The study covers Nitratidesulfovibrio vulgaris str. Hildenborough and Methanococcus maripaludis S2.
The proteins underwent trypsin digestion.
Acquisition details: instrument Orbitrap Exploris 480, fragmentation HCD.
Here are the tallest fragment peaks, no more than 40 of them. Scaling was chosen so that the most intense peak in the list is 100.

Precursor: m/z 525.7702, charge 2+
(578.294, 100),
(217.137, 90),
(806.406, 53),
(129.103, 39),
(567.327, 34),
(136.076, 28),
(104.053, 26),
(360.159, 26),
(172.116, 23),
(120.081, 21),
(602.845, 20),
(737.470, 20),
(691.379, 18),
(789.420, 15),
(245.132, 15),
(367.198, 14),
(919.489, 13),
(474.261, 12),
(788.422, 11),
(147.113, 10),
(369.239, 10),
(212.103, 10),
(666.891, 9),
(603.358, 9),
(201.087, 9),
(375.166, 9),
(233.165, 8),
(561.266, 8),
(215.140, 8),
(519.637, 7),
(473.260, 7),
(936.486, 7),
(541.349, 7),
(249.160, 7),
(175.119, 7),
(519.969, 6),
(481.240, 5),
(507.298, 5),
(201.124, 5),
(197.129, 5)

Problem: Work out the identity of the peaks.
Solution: y1 (147.113) | y3 (367.198) | y4 (481.240) | y5 (578.294) | y6 (691.379) | y7 (806.406) | y8 (919.489) | b2 (245.132) | b3 (360.159) | y1-H2O (129.103) | y5-NH3 (561.266) | a2 (217.137) | PN internal (212.103) | PNY internal (375.166) | imm. M (104.053) | imm. Y (136.076)

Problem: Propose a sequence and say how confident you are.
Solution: MIDIPNYGK
Assignment confidence: 99%

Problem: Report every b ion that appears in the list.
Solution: b2 and b3.

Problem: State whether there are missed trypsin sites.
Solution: No, none.

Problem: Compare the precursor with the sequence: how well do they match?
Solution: Calculated m/z: 525.7681; error: +4.1 ppm.

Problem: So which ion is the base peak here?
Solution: m/z: 578.294 | Ion: y5 | Description: the last 5 residues (PNYGK), charge 1+